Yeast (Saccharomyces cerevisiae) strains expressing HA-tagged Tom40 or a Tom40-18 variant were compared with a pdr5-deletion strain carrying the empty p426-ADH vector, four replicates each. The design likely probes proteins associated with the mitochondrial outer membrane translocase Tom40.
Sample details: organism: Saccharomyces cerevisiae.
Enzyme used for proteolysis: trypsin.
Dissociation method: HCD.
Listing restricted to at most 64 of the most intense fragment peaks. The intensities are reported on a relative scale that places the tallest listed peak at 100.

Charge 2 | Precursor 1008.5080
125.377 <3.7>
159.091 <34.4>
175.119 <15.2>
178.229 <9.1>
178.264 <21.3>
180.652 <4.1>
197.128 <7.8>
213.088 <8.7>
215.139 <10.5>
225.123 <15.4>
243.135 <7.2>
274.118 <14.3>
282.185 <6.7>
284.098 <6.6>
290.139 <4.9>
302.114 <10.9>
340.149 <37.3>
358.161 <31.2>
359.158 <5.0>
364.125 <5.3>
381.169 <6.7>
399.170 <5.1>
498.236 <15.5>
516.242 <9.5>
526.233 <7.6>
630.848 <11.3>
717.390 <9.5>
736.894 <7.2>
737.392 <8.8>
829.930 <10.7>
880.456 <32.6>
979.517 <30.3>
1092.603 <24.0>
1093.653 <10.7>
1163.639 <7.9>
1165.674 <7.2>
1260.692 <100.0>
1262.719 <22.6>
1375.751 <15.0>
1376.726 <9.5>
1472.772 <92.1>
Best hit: ELDWPDPALVYNTIVDR (confidence 99%)
Modifications: none | Chemical formula: C92H138N22O29 | Error: +0.7 ppm | Share of listed intensity explained: 75% | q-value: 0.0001 | Neutral mass: 2015.001 Da
Ions assigned:
125.377 <3.7> "n/a"
159.091 <34.4> "immonium W"
175.119 <15.2> "y1"
178.229 <9.1> "n/a"
178.264 <21.3> "n/a"
180.652 <4.1> "n/a"
197.128 <7.8> "n/a"
213.088 <8.7> "int PD"
215.139 <10.5> "a2"
225.123 <15.4> "b2-18"
243.135 <7.2> "b2"
274.118 <14.3> "int DW-28"
282.185 <6.7> "n/a"
284.098 <6.6> "n/a"
290.139 <4.9> "n/a"
302.114 <10.9> "int DW"
340.149 <37.3> "b3-18"
358.161 <31.2> "b3"
359.158 <5.0> "n/a"
364.125 <5.3> "n/a"
381.169 <6.7> "n/a"
399.170 <5.1> "n/a"
498.236 <15.5> "n/a"
516.242 <9.5> "n/a"
526.233 <7.6> "b4-18"
630.848 <11.3> "y11^2+"
717.390 <9.5> "y6"
736.894 <7.2> "y13^2+"
737.392 <8.8> "y13^2+ 13C"
829.930 <10.7> "y14^2+"
880.456 <32.6> "y7"
979.517 <30.3> "y8"
1092.603 <24.0> "y9"
1093.653 <10.7> "n/a"
1163.639 <7.9> "y10"
1165.674 <7.2> "n/a"
1260.692 <100.0> "y11"
1262.719 <22.6> "n/a"
1375.751 <15.0> "n/a"
1376.726 <9.5> "n/a"
1472.772 <92.1> "y13"